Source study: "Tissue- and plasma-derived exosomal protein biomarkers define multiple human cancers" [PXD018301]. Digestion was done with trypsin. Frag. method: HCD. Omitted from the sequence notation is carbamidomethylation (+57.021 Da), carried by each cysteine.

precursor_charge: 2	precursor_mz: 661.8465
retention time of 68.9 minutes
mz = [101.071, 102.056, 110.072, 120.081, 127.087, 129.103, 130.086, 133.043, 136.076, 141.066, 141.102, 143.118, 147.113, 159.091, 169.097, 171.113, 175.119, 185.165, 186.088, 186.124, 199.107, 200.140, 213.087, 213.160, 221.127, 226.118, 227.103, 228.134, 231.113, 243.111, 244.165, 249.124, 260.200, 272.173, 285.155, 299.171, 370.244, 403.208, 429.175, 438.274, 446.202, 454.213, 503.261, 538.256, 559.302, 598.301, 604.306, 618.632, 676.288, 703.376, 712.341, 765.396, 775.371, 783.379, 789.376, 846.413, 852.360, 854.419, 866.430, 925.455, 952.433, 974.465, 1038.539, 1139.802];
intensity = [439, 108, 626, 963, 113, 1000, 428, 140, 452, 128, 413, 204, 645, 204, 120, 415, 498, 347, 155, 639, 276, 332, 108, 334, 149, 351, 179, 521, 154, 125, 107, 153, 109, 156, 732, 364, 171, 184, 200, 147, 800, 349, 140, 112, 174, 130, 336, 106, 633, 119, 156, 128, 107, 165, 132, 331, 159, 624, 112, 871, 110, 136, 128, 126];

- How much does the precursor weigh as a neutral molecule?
  Applying (m/z − 1.00728) × 2 yields 1321.678 Da.

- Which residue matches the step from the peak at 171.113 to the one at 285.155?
  gap=114.042; residue=asparagine (N); residue mass=114.043

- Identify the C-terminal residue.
  Lysine, i.e. K.

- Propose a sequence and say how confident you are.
  * VANLAAANCYKK (secure)

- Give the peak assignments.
  147.11 = y1, 438.27 = y3, 598.30 = y4, 712.34 = y5, 783.38 = y6, 854.42 = y7, 925.46 = y8, 1038.54 = y9, 171.11 = b2, 285.16 = b3, 129.10 = y1-H2O, 130.09 = y1-NH3, 143.12 = a2, 299.17 = int. ANL, 133.04 = imm. C(cam), 136.08 = imm. Y